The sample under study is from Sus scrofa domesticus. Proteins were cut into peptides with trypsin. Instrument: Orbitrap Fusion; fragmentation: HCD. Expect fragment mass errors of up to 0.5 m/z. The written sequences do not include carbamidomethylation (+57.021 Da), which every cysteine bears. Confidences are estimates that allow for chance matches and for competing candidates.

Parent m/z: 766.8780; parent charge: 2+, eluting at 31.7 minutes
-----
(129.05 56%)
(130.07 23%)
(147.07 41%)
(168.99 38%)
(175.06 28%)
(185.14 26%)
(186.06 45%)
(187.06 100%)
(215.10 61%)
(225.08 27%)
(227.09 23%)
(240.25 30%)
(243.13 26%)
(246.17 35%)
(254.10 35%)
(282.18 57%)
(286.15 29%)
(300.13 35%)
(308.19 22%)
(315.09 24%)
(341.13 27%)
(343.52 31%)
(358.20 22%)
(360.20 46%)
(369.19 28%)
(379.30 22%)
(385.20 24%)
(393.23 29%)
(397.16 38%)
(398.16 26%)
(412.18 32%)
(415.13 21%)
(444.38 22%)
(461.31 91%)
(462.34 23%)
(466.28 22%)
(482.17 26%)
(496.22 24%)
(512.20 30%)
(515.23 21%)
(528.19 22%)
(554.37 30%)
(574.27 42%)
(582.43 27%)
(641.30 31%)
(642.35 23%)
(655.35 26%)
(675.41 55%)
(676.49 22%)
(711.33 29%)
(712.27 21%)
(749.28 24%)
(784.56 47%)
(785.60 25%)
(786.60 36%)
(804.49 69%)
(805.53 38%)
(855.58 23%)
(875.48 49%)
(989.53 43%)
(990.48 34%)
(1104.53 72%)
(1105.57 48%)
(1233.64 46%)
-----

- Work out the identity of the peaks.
  147.07	y1 +K
246.17	y2 +V
360.20	y3 +N
461.31	y4 +T
574.27	y5 +I
675.41	y6 +T
804.49	y7 +E
875.48	y8 +A
989.53	y9 +N
1104.53	y10 +D
1233.64	y11 +E
187.06	b2 +EG
300.13	b3 +L
129.05	y1-H2O
168.99	b2-H2O
282.18	b3-H2O
641.30	b6-NH3
711.33	b7-H2O
462.34	y4 13C
676.49	y6 13C
805.53	y7 13C
990.48	y9 13C
1105.57	y10 13C

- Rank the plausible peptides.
  1. EGLEDNAETITNVK, probability 0.99

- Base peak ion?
  The ion b2 accounts for m/z 187.06: the first 2 residues (EG), charge 1+.